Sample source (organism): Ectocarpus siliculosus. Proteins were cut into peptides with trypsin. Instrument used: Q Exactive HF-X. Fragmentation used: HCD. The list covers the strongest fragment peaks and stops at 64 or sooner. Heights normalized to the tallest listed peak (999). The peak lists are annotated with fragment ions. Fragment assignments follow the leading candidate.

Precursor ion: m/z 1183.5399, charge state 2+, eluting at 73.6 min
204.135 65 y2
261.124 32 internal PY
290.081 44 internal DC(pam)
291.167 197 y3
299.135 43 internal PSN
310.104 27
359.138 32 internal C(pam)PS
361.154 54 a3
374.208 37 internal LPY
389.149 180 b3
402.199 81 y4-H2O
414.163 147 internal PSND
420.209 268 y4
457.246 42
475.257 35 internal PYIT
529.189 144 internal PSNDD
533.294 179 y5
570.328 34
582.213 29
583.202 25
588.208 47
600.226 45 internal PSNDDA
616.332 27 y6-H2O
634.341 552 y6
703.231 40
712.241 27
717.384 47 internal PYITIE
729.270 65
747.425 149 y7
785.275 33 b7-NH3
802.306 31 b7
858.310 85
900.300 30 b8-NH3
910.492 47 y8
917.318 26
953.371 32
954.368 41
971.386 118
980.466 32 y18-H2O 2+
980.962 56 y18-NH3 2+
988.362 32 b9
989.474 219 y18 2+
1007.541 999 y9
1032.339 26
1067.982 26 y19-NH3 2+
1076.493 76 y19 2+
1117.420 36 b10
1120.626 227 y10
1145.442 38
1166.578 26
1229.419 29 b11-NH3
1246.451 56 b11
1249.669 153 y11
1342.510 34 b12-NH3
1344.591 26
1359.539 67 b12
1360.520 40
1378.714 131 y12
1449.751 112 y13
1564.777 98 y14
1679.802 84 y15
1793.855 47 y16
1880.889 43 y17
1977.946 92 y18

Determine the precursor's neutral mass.
Evaluating 2 × (m/z − 1.00728) gives 2365.065 Da.

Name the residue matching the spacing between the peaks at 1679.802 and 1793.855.
Between the peaks lies a gap of 114.053, matching asparagine (N), for which the residue mass is 114.043.

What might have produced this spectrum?
VDC(pam)PSNDDAEELPYITIESGK, probability 90%

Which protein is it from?
Uncharacterized protein (Esi_0115_0034, D7FHY2), residues 50 to 70.

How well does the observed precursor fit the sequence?
The error is +0.9 ppm relative to the theoretical m/z of 1183.5388.

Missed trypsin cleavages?
None were missed.

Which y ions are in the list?
y2, y3, y4, y5, y6, y7, y8, y9, y10, y11, y12, y13, y14, y15, y16, y17, y18 and y19.